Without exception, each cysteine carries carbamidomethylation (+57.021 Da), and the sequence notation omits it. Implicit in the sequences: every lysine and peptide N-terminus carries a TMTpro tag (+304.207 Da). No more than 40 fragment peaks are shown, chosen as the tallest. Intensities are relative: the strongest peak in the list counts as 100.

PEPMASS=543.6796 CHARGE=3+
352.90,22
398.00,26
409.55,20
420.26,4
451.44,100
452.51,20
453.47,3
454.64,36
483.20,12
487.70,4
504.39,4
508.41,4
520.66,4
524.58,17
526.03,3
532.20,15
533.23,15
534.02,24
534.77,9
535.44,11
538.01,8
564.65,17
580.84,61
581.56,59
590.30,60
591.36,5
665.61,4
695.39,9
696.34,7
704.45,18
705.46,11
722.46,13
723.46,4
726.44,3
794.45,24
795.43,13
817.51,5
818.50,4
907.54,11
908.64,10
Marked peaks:
m/z 451.44: y1
m/z 722.46: y4
m/z 695.39: b3
m/z 794.45: b4
m/z 398.00: b4++
m/z 907.54: b5
m/z 454.64: b5++
m/z 533.23: b7++
m/z 590.30: b8++
m/z 704.45: y4-H2O
m/z 352.90: y4-H2O++
m/z 817.51: y5-H2O
m/z 580.84: b8-H2O++
m/z 524.58: b7-H2O++ or y7++
m/z 538.01: precursor-H2O+++
m/z 452.51: y1 M+1
m/z 723.46: y4 M+1
m/z 795.43: b4 M+1
Call: IYNVIGTLK
P(correct): 0.99
Modified residues: only the fixed ones
Molecular formula: C64[13C]14H131N13[15N]4O19
Theoretical neutral mass: 1628.0158 Da
Explained intensity: 66%
Backbone bonds with an ion: 5 of 8
Observed mass: 1628.017 Da
Order taken from the database: I1-N3, G6-T7

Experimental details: The sample material stems from Mus musculus. Sample details: material: retina; mixed conditions: nine mouse strains at 4, 12 and 18 months, both sexes, plus pooled carrier channel. Proteolysis: trypsin. For these measurements the instrument was Orbitrap Eclipse and fragmentation was done by CID. Fragment masses are of low resolution, good to about 0.5 m/z.